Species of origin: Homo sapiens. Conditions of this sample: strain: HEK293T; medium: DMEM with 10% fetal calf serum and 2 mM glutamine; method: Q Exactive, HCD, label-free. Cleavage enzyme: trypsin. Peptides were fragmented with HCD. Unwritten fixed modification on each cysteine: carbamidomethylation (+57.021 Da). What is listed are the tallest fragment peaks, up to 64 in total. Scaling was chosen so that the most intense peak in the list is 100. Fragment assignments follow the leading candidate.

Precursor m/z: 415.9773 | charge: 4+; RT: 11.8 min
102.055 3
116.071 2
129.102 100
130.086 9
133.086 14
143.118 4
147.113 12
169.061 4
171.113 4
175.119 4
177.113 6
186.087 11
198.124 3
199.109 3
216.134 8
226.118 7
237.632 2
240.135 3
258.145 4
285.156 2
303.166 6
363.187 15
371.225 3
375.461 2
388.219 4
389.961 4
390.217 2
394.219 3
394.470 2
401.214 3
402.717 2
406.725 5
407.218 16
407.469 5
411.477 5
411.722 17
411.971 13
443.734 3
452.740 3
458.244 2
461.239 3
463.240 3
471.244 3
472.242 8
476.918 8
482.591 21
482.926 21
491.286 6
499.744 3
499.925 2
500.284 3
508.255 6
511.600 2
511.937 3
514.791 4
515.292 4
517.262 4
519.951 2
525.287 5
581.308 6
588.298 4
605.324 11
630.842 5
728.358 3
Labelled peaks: y1 (147.113); y3 (363.187); y4 (491.286); y5 (605.324); y5++ (303.166); y7++ (388.219); y8++ (452.740); y9++ (517.262); y10++ (581.308); y11++ (630.842); y13+++ (482.591); y14+++ (525.287); y14++++ (394.219); b2 (216.134); b4 (401.214); b5 (500.284); b8++ (443.734); b9++ (472.242); y1-H2O (129.102); y1-NH3 (130.086); y2-H2O (258.145); y4-NH3++ (237.632); y5-NH3 (588.298); y9-H2O++ (508.255); b2-H2O (198.124); b2-NH3 (199.109); b9-H2O++ (463.240); prec-H2O++++ (411.477); prec-NH3++++ (411.722); GQV internal (285.156); Imm-E (102.055); y14++++ isotope (394.470); prec-NH3++++ isotope (411.971); y13+++ isotope (482.926)
Peptide call: SKGQVKEEGINKSEK
Probability: 0.99
Mods: none
Error: +0.6 ppm
Intensity explained: 70%
Precursor neutral mass: 1659.880 Da